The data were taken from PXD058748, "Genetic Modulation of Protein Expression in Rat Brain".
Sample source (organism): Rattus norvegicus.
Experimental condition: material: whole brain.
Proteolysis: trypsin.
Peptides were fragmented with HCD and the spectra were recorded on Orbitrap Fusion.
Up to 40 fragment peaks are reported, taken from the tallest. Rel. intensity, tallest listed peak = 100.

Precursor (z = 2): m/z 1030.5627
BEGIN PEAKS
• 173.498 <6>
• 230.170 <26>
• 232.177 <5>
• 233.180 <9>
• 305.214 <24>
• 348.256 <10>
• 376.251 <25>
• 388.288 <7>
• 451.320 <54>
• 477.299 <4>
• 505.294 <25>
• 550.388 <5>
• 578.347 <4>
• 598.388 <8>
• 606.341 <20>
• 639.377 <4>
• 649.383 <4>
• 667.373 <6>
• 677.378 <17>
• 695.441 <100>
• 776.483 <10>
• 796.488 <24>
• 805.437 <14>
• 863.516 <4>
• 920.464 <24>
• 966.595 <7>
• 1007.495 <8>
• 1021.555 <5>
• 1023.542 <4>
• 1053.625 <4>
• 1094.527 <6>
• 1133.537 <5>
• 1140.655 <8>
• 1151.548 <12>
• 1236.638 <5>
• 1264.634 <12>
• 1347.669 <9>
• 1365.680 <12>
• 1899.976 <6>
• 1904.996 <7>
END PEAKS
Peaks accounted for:
y(1) +K[TMTpro]	451.32
y(2) +F	598.39
y(3) +P	695.44
y(4) +T	796.49
y(6) +GL	966.60
y(7) +S	1053.63
y(8) +S	1140.66
b(1) +[TMTpro]-A	376.25
b(2) +E	505.29
b(3) +T	606.34
b(4) +A	677.38
b(5) +Q	805.44
b(6) +D	920.46
b(7) +S	1007.50
b(8) +S	1094.53
b(9) +G	1151.55
b(10) +L	1264.63
b(11) +T	1365.68
b(9)-18	1133.54
b(11)-18	1347.67
a(1)	348.26
a(2)	477.30
a(3)	578.35
a(4)	649.38
a(10)	1236.64
parent-18^2	1021.56
tag ion	305.21
Plausible peptides:
1. [TMTpro]-AETAQDSSGLTPFK[TMTpro]: confident
Monoisotopic mass: 2059.1083 Da
Mass error: +1.2 ppm
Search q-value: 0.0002
Observed mass: 2059.111 Da
Residues whose order the peaks leave open: none